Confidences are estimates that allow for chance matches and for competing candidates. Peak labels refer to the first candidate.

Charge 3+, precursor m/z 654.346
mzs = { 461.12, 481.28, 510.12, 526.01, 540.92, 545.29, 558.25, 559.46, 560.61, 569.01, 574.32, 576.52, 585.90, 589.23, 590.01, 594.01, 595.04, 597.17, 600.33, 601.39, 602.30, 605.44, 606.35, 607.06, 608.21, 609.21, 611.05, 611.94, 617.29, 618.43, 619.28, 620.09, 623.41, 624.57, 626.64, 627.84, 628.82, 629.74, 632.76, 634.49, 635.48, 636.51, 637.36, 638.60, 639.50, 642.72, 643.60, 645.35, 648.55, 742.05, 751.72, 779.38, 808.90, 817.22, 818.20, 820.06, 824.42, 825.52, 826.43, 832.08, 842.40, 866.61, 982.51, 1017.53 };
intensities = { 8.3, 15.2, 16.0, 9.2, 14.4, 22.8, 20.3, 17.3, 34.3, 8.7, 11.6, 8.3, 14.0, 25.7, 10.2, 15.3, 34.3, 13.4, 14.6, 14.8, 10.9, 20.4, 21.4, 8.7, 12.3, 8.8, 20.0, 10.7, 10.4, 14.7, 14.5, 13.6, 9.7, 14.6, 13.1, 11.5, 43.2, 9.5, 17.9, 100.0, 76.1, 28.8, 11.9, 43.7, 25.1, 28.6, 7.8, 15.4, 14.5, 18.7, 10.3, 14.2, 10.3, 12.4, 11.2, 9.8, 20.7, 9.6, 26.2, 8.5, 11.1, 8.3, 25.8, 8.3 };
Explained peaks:
826.43,y9
982.51,y11
560.61,y12^2+
628.82,y13^2+
742.05,y15^2+
842.40,b7
Assignment: ETNK(+6)IIHHGVSQGGSEAGK(+6) - 85%; alternatively none of these - 15%
Modified residues: a heavy SILAC label on K4 and a heavy SILAC label on K19
Elemental formula: C69[13C]12H133N27O29
Calculated mass: 1960.0165 Da
Explained intensity: 14%
Bonds covered: 5 of 18
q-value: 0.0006
Source protein: Suprabasin (Sbsn, Q8CIT9)
Protein positions: 122-140
Measured neutral mass: 1960.016 Da
Stretches of unproven order: E1-K4, G9-V10, S11-K19

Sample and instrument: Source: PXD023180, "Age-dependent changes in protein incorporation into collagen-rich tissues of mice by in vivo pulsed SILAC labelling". The sample material stems from Mus musculus. Digest: trypsin. Method used for fragmentation: CID. MS2 resolution: low (0.5 m/z tolerance).